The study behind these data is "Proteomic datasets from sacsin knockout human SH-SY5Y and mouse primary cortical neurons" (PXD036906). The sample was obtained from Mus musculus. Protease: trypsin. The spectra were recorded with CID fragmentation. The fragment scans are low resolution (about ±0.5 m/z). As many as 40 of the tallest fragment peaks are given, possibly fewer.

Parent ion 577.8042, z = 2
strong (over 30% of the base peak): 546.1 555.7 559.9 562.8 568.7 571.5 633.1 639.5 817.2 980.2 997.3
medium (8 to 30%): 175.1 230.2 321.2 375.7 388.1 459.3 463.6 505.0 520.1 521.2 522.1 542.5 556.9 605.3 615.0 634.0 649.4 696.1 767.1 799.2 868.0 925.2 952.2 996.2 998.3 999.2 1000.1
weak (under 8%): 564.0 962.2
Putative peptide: [TMT6plex]-GTASSPSYR
Est. probability: 0.99
Modified residues: a TMT 6/10/11-plex tag on the N-terminus | Chemical formula: C46[13C]4H80N13[15N]O17 | Theoretical neutral mass: 1153.5930 Da | Error: +0.7 ppm | Intensity explained: 42% | Bond coverage: 6 of 8 | From protein: Nuclear receptor coactivator 1 (Ncoa1, P70365) | Residues: 321-329 | Taxon: Mus musculus | Precursor neutral mass: 1153.594 Da | Order not fixed by the main ion series: G1-T2, P6-S7
Explained peaks:
175.1: y1
388.1: b2
505.0: y4-NH3
522.1: y4
546.1: b4
568.7: precursor-H2O^2
633.1: b5
634.0: b5 isotope
696.1: y6
767.1: y7
799.2: b7-H2O
817.2: b7
962.2: b8-H2O
980.2: b8